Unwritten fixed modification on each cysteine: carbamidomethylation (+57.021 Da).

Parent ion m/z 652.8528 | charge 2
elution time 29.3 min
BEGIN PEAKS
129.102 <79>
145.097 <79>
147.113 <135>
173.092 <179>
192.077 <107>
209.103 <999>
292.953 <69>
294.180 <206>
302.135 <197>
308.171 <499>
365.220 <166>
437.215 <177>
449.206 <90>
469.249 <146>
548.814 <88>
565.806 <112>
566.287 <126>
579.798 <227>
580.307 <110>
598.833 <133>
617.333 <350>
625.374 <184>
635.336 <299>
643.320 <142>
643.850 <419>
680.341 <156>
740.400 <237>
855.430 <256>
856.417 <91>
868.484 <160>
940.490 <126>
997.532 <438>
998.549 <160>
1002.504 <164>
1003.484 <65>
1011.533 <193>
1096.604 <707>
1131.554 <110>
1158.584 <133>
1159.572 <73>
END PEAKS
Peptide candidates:
1) AHVEKDFIAFK - 99%
Modified residues: none | Chemical formula: C62H93N15O16 | Calculated monoisotopic mass: 1303.6925 Da | Bonds covered: 9 of 10 | Measured neutral mass: 1303.691 Da | Order not fixed by the main ion series: F7-I8
Fragment matches: 147.113 y1 +K, 294.180 y2 +F, 365.220 y3 +A, 625.374 y5 +FI, 740.400 y6 +D, 868.484 y7 +K, 997.532 y8 +E, 1096.604 y9 +V, 548.814 y9²⁺, 617.333 y10²⁺ +H, 209.103 b2 +AH, 308.171 b3 +V, 437.215 b4 +E, 680.341 b6 +KD, 940.490 b8 +FI, 1011.533 b9 +A, 1158.584 b10 +F, 579.798 b10²⁺, 129.102 y1-H2O, 643.850 precursor-H2O²⁺

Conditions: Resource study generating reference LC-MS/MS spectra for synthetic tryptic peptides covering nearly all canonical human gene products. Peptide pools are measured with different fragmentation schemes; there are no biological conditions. The sample: run type: standard. Peptide fragmentation: HCD. No biological sample was used; the peptides were synthesised.